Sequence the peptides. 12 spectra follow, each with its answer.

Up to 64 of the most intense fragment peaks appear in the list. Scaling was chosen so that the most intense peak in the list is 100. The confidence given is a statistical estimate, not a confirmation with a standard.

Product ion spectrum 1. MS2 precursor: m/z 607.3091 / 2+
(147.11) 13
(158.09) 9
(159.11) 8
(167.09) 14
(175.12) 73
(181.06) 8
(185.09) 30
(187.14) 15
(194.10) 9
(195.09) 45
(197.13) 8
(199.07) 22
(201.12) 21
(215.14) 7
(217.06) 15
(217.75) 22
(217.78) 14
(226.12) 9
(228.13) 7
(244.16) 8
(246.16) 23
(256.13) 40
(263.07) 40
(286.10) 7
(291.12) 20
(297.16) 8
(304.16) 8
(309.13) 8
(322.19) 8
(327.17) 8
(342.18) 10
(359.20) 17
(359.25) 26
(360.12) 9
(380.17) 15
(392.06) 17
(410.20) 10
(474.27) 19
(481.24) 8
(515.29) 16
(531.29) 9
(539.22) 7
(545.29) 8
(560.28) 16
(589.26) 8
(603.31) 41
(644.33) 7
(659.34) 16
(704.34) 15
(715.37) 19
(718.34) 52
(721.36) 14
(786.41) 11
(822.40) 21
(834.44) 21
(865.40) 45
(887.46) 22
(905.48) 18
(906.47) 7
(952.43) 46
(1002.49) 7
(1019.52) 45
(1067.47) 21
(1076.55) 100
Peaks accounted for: 175.12 y1; 359.20 y3; 515.29 y5; 644.33 y6; 715.37 y7; 786.41 y8; 887.46 y9; 185.09 b2; 256.13 b3; 327.17 b4; 158.09 y1-NH3; 342.18 y3-NH3; 410.20 b5-H2O; 481.24 b6-H2O; 228.13 a3
Peptide call: (ac)-AAAATAAEGVPSR 0.90
Mods: acetylation on the N-terminus
Elemental formula: C50H84N16O19
Share of listed intensity explained: 23%
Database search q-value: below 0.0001
Residues the ladder does not order: A1-A2, G9-V10, P11-S12

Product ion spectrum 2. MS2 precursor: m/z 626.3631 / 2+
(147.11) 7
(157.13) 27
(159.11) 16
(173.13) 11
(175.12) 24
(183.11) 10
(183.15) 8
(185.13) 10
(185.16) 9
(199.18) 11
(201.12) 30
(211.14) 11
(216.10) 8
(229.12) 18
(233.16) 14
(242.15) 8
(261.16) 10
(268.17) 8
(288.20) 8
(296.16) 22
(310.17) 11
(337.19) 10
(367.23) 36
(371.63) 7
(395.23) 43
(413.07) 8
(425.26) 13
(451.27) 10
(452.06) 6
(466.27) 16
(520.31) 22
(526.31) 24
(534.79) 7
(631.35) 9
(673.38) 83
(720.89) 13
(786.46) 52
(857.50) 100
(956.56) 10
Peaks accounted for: 175.12 y1; 288.20 y2; 425.26 y3; 526.31 y4; 673.38 y5; 337.19 y5(2+); 786.46 y6; 857.50 y7; 956.56 y8; 296.16 b3; 395.23 b4; 466.27 b5; 268.17 a3; 367.23 a4; 157.13 AL-CO internal; 185.13 AL internal; 233.16 IF-CO internal; 261.16 IF internal
Peptide call: (pyro)-QALVAIFTHLR 0.99
Mods: cyclisation to pyroglutamate on the N-terminus
Elemental formula: C59H94N16O14
Share of listed intensity explained: 68%
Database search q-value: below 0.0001
Residues the ladder does not order: Q1-L3

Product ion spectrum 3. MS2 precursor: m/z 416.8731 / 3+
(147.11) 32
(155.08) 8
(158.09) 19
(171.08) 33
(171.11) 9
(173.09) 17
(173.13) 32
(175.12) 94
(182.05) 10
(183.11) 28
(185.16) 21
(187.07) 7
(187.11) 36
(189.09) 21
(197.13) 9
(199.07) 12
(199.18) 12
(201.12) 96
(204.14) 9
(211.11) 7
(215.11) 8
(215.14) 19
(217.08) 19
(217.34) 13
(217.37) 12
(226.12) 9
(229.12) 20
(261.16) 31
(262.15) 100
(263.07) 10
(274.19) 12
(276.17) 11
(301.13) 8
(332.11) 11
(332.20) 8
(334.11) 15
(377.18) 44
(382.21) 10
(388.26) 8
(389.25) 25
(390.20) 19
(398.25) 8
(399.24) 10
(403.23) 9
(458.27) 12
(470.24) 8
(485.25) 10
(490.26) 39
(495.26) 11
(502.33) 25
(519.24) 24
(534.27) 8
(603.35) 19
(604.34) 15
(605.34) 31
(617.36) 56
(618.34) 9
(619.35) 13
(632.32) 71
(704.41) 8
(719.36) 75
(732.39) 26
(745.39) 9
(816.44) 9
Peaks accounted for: 147.11 y1; 261.16 y2; 332.20 y3; 495.26 y4; 632.32 y5; 745.39 y6; 816.44 y7; 171.11 b2
Peptide call: VADM(ox)ALHYANK 0.90
Mods: oxidation on M4
Elemental formula: C54H85N15O17S
Share of listed intensity explained: 13%
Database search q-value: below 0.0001
Residues the ladder does not order: V1-A2, D3-M4

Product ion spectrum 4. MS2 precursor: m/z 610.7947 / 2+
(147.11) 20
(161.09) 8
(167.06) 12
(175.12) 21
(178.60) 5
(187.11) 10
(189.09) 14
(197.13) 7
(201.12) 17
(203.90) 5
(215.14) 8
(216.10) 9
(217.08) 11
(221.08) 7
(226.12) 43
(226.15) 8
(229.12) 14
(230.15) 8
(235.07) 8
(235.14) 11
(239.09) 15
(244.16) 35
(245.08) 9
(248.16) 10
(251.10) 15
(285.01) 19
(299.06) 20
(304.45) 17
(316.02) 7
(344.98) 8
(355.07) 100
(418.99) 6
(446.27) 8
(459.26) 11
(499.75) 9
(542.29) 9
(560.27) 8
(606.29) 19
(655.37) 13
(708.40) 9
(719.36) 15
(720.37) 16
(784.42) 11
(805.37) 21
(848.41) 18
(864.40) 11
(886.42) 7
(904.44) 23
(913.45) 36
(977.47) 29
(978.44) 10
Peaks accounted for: 147.11 y1; 244.16 y2; 459.26 y4; 606.29 y5; 719.36 y6; 848.41 y7; 977.47 y8; 226.15 y2-H2O; 655.37 y6-CH4SO; 784.42 y7-CH4SO; 226.12 b3-H2O
Peptide call: GSVEEIM(ox)SQPK 0.99
Mods: oxidation on M7
Elemental formula: C50H85N13O20S
Share of listed intensity explained: 28%
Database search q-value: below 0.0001
Residues the ladder does not order: G1-V3, S8-Q9

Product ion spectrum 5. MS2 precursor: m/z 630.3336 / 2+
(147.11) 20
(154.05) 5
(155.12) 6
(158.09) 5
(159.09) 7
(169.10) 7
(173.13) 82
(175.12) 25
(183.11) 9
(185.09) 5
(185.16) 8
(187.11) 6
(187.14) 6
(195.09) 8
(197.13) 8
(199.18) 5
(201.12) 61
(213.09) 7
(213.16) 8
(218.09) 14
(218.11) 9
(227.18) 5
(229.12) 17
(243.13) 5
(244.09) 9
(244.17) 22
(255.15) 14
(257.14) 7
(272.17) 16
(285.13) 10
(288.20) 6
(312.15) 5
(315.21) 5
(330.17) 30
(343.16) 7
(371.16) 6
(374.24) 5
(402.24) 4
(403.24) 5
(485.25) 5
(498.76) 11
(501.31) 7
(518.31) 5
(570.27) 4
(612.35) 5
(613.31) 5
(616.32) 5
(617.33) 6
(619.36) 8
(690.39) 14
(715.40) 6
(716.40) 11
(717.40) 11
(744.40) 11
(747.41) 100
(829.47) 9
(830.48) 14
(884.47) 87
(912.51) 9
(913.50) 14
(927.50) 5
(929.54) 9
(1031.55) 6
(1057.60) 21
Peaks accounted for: 175.12 y1; 272.17 y2; 518.31 y4; 619.36 y5; 690.39 y6; 747.41 y7; 884.47 y8; 1031.55 y9; 229.12 b2; 570.27 b5; 158.09 y1-NH3; 255.15 y2-NH3; 312.15 b6-H2O(2+); 201.12 a2; 195.09 HG internal; 197.13 VP internal; 257.14 FH-CO internal; 285.13 FH internal
Peptide call: DLFHGATFVPR 0.90
Mods: none
Elemental formula: C59H86N16O15
Share of listed intensity explained: 46%
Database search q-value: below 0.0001
Residues the ladder does not order: D1-L2, F8-V9

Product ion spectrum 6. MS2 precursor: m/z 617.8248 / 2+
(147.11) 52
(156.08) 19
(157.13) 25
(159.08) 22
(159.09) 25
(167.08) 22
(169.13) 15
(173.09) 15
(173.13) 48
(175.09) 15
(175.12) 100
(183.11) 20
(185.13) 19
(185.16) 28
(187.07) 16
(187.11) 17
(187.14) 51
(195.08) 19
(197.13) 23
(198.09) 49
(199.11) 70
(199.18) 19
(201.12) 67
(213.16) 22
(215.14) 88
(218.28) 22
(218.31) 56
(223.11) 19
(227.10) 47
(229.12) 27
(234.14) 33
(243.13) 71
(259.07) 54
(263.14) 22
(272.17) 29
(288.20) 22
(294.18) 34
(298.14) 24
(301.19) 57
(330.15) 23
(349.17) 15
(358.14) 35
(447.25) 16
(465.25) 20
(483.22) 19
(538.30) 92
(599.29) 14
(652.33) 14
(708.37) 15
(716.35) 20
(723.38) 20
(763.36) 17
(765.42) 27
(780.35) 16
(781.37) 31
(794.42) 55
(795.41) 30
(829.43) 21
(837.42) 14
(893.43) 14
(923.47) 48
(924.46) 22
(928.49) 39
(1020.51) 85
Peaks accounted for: 147.11 y1; 294.18 y2; 538.30 y4; 723.38 y6; 923.47 y8; 1020.51 y9; 215.14 b2; 197.13 b2-H2O; 924.46 b9-NH3; 187.14 a2; 298.14 PEA internal
Peptide call: LTPEAANPFFK 0.99
Mods: none
Elemental formula: C59H87N13O16
Share of listed intensity explained: 26%
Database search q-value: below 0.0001
Residues the ladder does not order: L1-T2, E4-A5, A6-N7, P8-F9

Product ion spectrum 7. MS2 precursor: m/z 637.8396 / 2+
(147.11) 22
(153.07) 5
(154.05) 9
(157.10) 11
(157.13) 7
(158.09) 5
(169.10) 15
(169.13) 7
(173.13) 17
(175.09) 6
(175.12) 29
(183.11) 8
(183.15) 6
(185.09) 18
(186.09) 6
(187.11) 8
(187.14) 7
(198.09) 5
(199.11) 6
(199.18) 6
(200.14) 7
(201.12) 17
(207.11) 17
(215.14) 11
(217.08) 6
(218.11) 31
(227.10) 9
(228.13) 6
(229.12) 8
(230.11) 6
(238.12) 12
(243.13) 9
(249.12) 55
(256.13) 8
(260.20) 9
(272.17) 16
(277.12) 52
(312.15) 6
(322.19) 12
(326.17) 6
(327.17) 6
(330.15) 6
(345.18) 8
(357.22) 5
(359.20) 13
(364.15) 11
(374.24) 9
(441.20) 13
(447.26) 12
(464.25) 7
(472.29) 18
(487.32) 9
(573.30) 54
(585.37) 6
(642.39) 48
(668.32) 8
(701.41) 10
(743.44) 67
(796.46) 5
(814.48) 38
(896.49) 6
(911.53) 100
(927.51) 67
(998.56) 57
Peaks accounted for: 175.12 y1; 272.17 y2; 359.20 y3; 472.29 y4; 585.37 y5; 642.39 y6; 743.44 y7; 814.48 y8; 911.53 y9; 998.56 y10; 277.12 b2; 364.15 b3; 158.09 y1-NH3; 447.26 y9-H2O(2+); 249.12 a2; 157.10 SP-CO internal; 169.10 PA internal; 173.13 LS-CO internal; 183.11 LS-H2O internal; 185.09 SP internal; 201.12 LS internal; 217.08 ES internal; 230.11 ATG internal; 238.12 SPA-H2O internal; 256.13 SPA internal
Peptide call: FESPATGILSPR 0.99
Mods: none
Elemental formula: C57H91N15O18
Share of listed intensity explained: 59%
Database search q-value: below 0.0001
Residues the ladder does not order: F1-E2

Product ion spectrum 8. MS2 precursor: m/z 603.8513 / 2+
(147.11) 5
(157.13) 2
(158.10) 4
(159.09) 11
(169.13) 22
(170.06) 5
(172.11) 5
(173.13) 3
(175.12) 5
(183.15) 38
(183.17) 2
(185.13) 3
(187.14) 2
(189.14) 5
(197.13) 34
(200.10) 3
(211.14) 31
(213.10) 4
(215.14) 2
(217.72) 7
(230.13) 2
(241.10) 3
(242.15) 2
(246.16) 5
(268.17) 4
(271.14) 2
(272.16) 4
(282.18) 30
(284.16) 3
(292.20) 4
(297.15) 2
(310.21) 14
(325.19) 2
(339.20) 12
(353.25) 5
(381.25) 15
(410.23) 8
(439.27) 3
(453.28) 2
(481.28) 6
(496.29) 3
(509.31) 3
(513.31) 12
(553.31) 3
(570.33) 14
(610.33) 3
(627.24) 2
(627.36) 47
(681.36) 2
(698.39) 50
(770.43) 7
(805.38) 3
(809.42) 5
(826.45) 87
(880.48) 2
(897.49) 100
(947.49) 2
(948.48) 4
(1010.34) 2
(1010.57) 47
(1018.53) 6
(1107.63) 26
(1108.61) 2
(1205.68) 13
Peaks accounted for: 175.12 y1; 570.33 y6; 627.36 y7; 185.13 b2; 242.15 b3; 339.20 b4; 553.31 y6-NH3; 610.33 y7-NH3; 157.13 a2
Peptide call: ALGPLQGPALGGR 0.90
Mods: none
Elemental formula: C53H91N17O15
Share of listed intensity explained: 12%
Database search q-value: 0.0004
Residues the ladder does not order: A1-L2, L5-Q6, P8-G12

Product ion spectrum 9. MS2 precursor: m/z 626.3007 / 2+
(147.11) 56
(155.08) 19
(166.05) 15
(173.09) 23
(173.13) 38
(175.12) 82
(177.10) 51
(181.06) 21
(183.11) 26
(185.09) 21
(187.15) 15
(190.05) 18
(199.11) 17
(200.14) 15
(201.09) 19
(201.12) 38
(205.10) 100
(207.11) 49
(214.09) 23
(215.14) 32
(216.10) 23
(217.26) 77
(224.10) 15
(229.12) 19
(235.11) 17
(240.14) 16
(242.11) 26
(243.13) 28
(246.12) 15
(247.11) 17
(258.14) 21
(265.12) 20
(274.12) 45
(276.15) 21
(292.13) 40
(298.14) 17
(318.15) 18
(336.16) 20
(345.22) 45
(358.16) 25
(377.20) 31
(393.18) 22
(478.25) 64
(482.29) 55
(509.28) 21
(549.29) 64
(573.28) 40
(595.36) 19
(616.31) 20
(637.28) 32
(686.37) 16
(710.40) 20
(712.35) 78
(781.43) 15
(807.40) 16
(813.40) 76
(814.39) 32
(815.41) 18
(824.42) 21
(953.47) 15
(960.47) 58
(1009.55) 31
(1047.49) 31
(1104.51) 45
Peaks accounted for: 147.11 y1; 276.15 y2; 377.20 y3; 478.25 y4; 549.29 y5; 712.35 y6; 813.40 y7; 960.47 y8; 1047.49 y9; 1104.51 y10; 205.10 b2; 292.13 b3; 258.14 y2-H2O; 274.12 b3-H2O; 177.10 a2; 318.15 SFT-H2O internal; 336.16 SFT internal
Peptide call: FGSFTYATTEK 0.99
Mods: none
Elemental formula: C58H82N12O19
Share of listed intensity explained: 40%
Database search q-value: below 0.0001
Residues the ladder does not order: none

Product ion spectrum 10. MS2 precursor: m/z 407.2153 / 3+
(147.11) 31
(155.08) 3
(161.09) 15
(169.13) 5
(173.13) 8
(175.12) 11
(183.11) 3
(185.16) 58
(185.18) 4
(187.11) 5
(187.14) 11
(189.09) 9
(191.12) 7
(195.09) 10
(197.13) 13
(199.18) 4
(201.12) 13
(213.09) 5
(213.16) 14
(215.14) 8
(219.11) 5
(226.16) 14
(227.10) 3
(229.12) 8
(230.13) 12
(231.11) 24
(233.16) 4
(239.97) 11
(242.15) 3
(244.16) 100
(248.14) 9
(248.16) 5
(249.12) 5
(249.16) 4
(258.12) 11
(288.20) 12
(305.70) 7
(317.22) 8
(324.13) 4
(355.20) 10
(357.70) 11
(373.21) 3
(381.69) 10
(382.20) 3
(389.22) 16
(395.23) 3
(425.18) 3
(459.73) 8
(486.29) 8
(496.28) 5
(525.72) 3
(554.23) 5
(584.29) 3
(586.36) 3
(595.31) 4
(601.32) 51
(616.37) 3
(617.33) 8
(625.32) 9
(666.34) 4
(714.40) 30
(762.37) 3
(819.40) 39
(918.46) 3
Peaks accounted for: 147.11 y1; 244.16 y2; 373.21 y3; 187.11 y3(2+); 242.15 b3; 226.16 y2-H2O; 355.20 y3-H2O
Peptide call: GLANPEPAPEPK 0.85
Mods: none
Elemental formula: C54H86N14O18
Share of listed intensity explained: 23%
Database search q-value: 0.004
Residues the ladder does not order: G1-A3, N4-P9

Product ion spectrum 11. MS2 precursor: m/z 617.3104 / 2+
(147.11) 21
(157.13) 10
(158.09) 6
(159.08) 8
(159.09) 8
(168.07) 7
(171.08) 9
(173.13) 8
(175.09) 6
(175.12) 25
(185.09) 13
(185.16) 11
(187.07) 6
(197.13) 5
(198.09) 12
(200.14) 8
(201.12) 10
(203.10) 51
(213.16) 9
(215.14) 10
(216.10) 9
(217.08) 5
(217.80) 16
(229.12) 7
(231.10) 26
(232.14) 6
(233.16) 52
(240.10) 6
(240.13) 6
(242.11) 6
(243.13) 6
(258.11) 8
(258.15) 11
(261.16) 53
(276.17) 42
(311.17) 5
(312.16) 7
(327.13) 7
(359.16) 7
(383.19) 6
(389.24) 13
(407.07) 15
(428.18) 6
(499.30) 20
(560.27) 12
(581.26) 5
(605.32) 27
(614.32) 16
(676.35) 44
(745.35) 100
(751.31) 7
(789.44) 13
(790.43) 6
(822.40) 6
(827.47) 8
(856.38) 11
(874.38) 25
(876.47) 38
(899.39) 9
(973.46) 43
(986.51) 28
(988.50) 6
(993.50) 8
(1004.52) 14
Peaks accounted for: 175.12 y1; 276.17 y2; 745.35 y6; 874.38 y7; 973.46 y8; 261.16 b2; 158.09 y1-NH3; 856.38 y7-H2O; 233.16 a2
Peptide call: FLVEPQEDTR 0.99
Mods: none
Elemental formula: C54H84N14O19
Share of listed intensity explained: 35%
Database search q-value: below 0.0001
Residues the ladder does not order: F1-L2, P5-D8

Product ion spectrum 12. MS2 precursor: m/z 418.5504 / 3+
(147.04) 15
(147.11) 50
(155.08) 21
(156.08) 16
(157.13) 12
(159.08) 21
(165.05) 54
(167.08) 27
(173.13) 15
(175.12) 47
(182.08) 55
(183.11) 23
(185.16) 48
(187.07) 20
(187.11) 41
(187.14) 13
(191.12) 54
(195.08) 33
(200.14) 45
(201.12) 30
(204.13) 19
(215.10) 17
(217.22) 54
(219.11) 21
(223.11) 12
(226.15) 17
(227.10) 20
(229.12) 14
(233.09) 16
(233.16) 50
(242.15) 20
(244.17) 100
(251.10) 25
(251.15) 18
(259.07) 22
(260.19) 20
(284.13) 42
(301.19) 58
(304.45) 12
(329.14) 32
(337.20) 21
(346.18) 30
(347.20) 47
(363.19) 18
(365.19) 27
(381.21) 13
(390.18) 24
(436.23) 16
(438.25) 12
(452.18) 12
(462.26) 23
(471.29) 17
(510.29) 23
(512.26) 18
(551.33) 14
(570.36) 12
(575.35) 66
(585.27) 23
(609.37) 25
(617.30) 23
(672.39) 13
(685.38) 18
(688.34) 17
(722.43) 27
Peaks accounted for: 147.11 y1; 244.17 y2; 471.29 y4; 570.36 y5; 685.38 y6; 187.07 b2; 226.15 y2-H2O; 452.18 b5-H2O; 159.08 a2
Peptide call: GEGPEVDVNLPK 0.90
Mods: none
Elemental formula: C54H88N14O20
Share of listed intensity explained: 15%
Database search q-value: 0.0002
Residues the ladder does not order: G1-E2, G3-V6, N9-L10

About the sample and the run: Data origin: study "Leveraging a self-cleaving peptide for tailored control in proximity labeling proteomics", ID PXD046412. The sample was prepared from Homo sapiens. The enzyme used for digestion was trypsin. Instrument for these spectra: Q Exactive HF. Fragments with a clear isotope pattern were recalculated as singly charged ions.